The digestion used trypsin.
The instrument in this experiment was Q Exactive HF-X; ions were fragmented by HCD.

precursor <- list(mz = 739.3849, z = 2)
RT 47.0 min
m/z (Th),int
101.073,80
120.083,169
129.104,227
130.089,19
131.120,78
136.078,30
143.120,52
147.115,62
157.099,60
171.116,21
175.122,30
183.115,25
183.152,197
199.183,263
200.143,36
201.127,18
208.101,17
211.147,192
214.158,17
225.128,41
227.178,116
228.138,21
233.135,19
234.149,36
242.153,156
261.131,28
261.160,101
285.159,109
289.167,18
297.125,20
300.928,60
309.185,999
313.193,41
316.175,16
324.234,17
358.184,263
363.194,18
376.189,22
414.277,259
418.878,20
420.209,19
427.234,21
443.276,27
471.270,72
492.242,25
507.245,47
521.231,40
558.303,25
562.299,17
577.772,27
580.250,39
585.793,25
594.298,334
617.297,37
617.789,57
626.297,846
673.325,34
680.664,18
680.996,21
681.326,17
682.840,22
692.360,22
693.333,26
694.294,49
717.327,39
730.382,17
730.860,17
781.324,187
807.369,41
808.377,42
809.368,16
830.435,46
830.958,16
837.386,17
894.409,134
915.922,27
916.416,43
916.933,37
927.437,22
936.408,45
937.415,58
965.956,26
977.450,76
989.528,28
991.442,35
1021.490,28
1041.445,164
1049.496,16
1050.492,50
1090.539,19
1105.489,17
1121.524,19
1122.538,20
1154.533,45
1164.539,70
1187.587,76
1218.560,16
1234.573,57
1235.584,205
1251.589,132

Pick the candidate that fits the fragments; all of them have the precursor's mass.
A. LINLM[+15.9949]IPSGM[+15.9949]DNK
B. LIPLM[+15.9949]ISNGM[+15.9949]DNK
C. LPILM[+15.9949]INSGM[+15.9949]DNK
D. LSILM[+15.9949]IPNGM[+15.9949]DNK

Option B, LIPLM[+15.9949]ISNGM[+15.9949]DNK. Matching b and y ions: 8 for A, 16 for B, 13 for C and 8 for D.

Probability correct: 99%
Fragment assignments: y1-H2O = 129.104, y1-NH3 = 130.089, y1 = 147.115, a2 = 199.183, b2 = 227.178, y2 = 261.160, b3 = 324.234, y3-H2O = 358.184, y3 = 376.189, internal IPLM[+15.9949] = 471.270, y9 2+ = 521.231, internal PLM[+15.9949]IS = 558.303, y10 2+ = 577.772, y5 = 580.250, y11-CH4SO 2+ = 594.298, y11-H2O 2+ = 617.297, y11-NH3 2+ = 617.789, y11 2+ = 626.297, y12 2+ = 682.840, y6 = 694.294, y7-CH4SO = 717.327, p-H2O 2+ = 730.382, p-NH3 2+ = 730.860, y7 = 781.324, y8 = 894.409, y9-CH4SO = 977.450, y9 = 1041.445, y10-CH4SO = 1090.539, y10 = 1154.533, y11-CH4SO = 1187.587, y11-NH3 = 1234.573, y11 = 1251.589
Probable co-eluting peptide: IQANLENWSMNR/2 at m/z 738.37, with y1 = 175.122, b2 = 242.153, y2 = 289.167, b3 = 313.193, y3 = 420.209, b4 = 427.234, y4 = 507.245, y6 = 807.369, y7 = 936.408, y8 = 1049.496